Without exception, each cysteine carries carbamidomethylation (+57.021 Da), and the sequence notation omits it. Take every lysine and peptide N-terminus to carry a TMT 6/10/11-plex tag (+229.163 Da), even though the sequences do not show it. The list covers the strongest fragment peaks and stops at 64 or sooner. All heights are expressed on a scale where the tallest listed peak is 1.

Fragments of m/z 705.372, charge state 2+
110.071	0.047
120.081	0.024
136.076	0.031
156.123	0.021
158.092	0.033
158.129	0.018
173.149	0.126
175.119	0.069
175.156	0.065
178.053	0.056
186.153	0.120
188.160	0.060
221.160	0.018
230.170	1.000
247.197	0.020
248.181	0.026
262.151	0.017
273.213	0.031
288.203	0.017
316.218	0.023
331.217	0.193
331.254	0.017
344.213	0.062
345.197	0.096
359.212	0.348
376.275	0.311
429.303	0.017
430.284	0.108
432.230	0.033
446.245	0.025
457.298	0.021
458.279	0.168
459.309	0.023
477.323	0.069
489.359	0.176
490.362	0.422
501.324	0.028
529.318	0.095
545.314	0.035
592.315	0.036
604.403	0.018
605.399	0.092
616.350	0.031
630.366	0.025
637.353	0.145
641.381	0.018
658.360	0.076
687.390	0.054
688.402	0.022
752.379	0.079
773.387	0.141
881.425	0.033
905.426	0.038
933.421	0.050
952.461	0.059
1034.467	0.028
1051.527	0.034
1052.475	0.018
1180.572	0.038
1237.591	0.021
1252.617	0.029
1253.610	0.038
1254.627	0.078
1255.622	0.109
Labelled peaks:
ion	m/z
y1 +K	376.275
y2 +T	477.323
y3 +C	637.353
y4 +D	752.379
y5 +Q[Deamidated]	881.425
y6 +A	952.461
y7 +V	1051.527
b1 +E	359.212
b2 +V	458.279
b3 +A	529.318
b4 +Q[Deamidated]	658.360
b5 +D	773.387
b6 +C	933.421
b7 +T	1034.467
y2-H2O	459.309
a1	331.217
a2	430.284
a3	501.324
a4	630.366
a6	905.426
intact tag	230.170
Putative IDs:
1) EVAQ[Deamidated]DCTK (99%)
PTMs: deamidation on Q4 | Chemical formula: C53[13C]8H102N12[15N]2O21S | Theoretical neutral mass: 1408.7274 Da | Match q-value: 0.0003 | Protein match: Mitochondrial import receptor subunit TOM70 (TOMM70, O94826) | Position in protein: 171-178 | Species: Homo sapiens | Residues the ladder does not order: none

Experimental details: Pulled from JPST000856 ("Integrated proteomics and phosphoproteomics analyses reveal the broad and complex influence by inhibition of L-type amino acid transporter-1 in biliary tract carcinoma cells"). The sample was sourced from Homo sapiens. Experimental condition: strain: HuCCT1; material: biliary tract cancer cells; extract: whole proteome. Proteins were proteolysed with trypsin. Instrument | Q Exactive.